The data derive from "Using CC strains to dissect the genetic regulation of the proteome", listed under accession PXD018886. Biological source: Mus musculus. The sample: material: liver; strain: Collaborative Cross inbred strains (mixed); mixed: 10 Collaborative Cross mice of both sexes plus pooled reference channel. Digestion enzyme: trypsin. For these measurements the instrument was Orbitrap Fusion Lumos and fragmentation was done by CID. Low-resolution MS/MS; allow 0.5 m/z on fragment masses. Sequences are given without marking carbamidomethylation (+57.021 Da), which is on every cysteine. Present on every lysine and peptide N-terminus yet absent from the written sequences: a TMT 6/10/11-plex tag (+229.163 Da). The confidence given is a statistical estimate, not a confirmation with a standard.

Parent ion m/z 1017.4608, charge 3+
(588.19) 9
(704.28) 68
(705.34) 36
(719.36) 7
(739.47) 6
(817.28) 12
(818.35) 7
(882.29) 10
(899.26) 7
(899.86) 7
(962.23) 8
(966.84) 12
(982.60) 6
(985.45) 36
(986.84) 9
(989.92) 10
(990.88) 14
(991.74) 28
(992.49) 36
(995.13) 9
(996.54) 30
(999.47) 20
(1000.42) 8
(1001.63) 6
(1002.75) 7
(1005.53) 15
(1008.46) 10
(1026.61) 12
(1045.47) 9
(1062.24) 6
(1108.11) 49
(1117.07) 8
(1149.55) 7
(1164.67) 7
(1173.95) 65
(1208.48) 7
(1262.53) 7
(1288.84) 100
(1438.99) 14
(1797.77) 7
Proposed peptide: TEQPFSTELNTSMM(ox)YYYDDGTGVR
Assignment confidence: 0.50
Could also be: TEQPFSTELNTSM(ox)MYYYDDGTGVR (confidence 0.35)
Source protein: La ribonucleoprotein 1B (Larp1b, F6U5V1); Position in protein: 389-412; Taxon: Mus musculus
Labelled peaks under the best match: 588.19 = b3 | 719.36 = y7 | 739.47 = b11++ | 882.29 = y8 | 992.49 = a7 | 1045.47 = y9 | 1149.55 = b8 | 1208.48 = y10 | 1262.53 = b9 | 1438.99 = b23++